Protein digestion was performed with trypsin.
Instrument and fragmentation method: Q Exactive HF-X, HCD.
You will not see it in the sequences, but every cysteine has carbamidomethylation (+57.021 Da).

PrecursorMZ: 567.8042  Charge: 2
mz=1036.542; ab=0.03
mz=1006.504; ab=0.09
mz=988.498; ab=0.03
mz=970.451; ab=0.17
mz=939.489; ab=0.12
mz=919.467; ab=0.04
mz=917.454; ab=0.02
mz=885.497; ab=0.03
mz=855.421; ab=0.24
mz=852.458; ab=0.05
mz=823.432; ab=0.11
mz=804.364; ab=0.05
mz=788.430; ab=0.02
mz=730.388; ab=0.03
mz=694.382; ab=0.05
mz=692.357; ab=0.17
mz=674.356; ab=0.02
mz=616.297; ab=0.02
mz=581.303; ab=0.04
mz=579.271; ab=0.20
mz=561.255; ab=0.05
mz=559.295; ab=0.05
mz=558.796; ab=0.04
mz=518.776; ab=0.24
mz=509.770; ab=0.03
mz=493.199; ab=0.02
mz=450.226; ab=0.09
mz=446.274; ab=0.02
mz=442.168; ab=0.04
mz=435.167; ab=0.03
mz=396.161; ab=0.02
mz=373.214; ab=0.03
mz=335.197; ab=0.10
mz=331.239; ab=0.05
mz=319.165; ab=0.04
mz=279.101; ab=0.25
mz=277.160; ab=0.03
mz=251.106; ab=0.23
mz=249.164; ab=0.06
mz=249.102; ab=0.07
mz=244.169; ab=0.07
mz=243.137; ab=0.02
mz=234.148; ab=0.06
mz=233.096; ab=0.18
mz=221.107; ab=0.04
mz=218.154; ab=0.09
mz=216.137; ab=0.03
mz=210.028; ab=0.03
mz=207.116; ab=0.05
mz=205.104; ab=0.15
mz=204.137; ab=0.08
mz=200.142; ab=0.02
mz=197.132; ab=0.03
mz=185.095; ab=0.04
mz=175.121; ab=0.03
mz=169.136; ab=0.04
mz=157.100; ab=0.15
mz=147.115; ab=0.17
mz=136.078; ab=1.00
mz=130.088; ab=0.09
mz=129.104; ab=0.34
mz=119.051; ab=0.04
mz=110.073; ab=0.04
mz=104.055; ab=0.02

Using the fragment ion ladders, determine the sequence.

Precursor m/z 567.8042 at 2+ works out to 1133.594 Da neutral mass.

y series, C-terminal residue first, counted from water plus a proton (19.018):
y1 147.115: +128.097 = K
y2 218.154: +71.039 = A
y3 331.239: +113.085 = L/I
y? 788.430: +457.191 = an open gap
y? 919.467: +131.037 = M
y? 1006.504: +87.037 = S
From the final y ion to the full peptide (MH+): 128.10 = K

The b ions, taken from the N-terminus, build up from a proton (1.007):
b2 216.137: +215.130 = a gap that may be K + S (this step gives no order)
b? 804.364: +588.227 = an open gap
b? 917.454: +113.090 = L/I
b? 988.498: +71.044 = A
Taking water and the last b ion from MH+ leaves 128.09 = K

That gives KSM<gap 457.191>LAK; these steps do not settle the rest. Read L as L or I.

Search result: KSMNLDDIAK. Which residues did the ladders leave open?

Gap 457.191 -> NLDD (457.181)
Its calculated mass is 1133.575 Da, and the precursor gives 1133.594.

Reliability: 99%
Annotated peaks:
104.055 → immonium M
129.104 → y1-H2O
130.088 → y1-NH3
147.115 → y1
200.142 → y2-H2O
216.137 → b2
218.154 → y2
331.239 → y3
450.226 → b8-H2O^2
558.796 → prec-H2O^2
559.295 → prec-NH3^2
788.430 → y7
804.364 → b7
917.454 → b8
919.467 → y8
988.498 → b9
1006.504 → y9
Probably mixed in: YDYLEDTSK [z=2] - y2 234.148, b2 279.101, y3 335.197, b3 442.168, y5 579.271, y6 692.357, y7 855.421, y8 970.451